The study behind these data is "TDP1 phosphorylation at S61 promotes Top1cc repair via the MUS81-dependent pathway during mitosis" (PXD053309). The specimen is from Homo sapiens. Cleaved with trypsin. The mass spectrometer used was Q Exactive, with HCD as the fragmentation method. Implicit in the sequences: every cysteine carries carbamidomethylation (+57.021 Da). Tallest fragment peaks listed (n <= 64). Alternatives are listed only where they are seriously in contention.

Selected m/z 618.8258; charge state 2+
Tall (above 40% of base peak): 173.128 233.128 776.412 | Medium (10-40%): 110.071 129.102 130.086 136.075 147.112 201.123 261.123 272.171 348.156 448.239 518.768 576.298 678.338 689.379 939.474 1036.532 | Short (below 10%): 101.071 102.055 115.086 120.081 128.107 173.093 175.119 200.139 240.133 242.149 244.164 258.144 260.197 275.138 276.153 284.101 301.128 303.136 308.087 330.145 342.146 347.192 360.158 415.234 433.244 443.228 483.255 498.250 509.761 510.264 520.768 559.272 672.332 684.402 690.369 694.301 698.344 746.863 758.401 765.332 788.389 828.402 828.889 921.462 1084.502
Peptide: SLPYSIQTAEK (very high, 99%)
Modified residues: none; Calculated monoisotopic mass: 1235.6398 Da; Mass error: -2.2 ppm; Matched intensity: 77%; Protein match: Tyrosyl-DNA phosphodiesterase 1 (TDP1, Q9NUW8); Protein positions: 459-469; Stretches of unproven order: S1-L2
Annotated peaks:
a(2): 173.128
y(7): 776.412
PY-CO internal: 233.128
y(1)-H2O: 129.102
y(8): 939.474
y(9) 2+: 518.768
immonium Y: 136.075
y(1): 147.112
PY internal: 261.123
y(9): 1036.532
b(2): 201.123
y(1)-NH3: 130.086
y(4): 448.239
y(6): 689.379
PYS internal: 348.156
y(5): 576.298
y(5)-NH3: 559.272
PYS-H2O internal: 330.145
y(3): 347.192
immonium Q: 101.071
y(9)-H2O 2+ 13C: 510.264
y(9)-H2O 2+: 509.761
y(2): 276.153
immonium E: 102.055
y(2)-H2O: 258.144
y(8)-H2O: 921.462
IQ internal: 242.149
b(4)-H2O: 443.228
TA internal: 173.093
y(7)-H2O: 758.401